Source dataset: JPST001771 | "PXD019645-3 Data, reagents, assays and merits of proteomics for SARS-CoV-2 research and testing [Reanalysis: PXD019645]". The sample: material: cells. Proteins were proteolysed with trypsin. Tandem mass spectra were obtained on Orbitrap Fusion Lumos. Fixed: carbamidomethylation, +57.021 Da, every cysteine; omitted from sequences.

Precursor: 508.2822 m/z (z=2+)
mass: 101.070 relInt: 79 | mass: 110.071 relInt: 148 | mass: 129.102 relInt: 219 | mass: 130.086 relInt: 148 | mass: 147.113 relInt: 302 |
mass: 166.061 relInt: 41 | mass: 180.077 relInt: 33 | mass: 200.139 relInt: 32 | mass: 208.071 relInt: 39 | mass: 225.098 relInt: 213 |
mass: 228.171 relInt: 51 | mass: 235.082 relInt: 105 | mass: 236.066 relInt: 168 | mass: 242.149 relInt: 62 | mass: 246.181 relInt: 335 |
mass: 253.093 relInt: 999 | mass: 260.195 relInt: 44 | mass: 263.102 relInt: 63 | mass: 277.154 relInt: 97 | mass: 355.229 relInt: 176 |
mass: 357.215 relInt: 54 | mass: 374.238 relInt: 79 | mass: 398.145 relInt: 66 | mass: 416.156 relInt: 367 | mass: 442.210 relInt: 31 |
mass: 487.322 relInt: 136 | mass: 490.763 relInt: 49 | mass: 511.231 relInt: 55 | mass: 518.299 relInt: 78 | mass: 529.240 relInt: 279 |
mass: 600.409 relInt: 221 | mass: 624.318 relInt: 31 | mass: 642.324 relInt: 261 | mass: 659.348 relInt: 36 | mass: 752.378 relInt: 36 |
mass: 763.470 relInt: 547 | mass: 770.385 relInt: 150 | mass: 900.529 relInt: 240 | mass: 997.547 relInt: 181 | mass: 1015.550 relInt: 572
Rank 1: DHYLLQVK
P(correct): 99%
Precursor mass error: +0.0 ppm
Matched intensity: 87%
Precursor neutral mass: 1014.550 Da
Residues whose order the peaks leave open: none
Fragment matches: 147.113 [y1 +K]; 246.181 [y2 +V]; 374.238 [y3 +Q]; 487.322 [y4 +L]; 600.409 [y5 +L]; 763.470 [y6 +Y]; 900.529 [y7 +H]; 253.093 [b2 +DH]; 416.156 [b3 +Y]; 529.240 [b4 +L]; 642.324 [b5 +L]; 770.385 [b6 +Q]; 129.102 [y1-H2O]; 130.086 [y1-NH3]; 228.171 [y2-H2O]; 357.215 [y3-NH3]; 235.082 [b2-H2O]; 398.145 [b3-H2O]; 511.231 [b4-H2O]; 624.318 [b5-H2O]; 752.378 [b6-H2O]; 225.098 [a2]; 1015.550 [prec]; 242.149 [internal LQ]; 277.154 [internal YL]; 518.299 [internal YLLQ]; 101.070 [Q immonium]; 110.071 [H immonium]